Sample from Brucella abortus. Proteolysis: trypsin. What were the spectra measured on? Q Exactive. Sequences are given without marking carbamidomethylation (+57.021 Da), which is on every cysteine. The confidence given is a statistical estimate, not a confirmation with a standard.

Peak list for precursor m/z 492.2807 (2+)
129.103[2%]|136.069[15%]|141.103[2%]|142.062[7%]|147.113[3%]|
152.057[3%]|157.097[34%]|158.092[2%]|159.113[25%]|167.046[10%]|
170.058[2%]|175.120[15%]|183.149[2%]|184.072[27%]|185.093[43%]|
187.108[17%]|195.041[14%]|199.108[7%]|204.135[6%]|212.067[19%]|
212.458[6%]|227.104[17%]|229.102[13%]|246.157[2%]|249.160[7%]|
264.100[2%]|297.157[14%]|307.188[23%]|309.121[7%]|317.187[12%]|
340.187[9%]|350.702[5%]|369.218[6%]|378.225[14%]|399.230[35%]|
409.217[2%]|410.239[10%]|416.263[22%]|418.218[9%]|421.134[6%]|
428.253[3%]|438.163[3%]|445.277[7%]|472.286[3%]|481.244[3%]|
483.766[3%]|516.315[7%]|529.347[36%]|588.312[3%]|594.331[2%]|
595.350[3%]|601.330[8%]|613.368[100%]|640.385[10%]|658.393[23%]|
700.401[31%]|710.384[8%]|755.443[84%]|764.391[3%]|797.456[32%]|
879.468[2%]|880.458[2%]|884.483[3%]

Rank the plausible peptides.
VSPSPAQLGK (very high)

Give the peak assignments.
{"y1": 147.113, "y2": 204.135, "y4": 445.277, "y5": 516.315, "y6": 613.368, "y6^2+": 307.188, "y7": 700.401, "y7^2+": 350.702, "y8": 797.456, "y8^2+": 399.230, "y9": 884.483, "b2": 187.108, "y1-H2O": 129.103, "y4-NH3": 428.253, "a2": 159.113, "parent-NH3^2+": 483.766, "PAQ internal": 297.157, "PAQL internal": 410.239, "PSPAQ internal": 481.244}
Likely also present: NNPELVAAR, charge 2, m/z 492.27; its peaks: y1 175.120, y2 246.157, y4 416.263, y5 529.347, y6 658.393, y7 755.443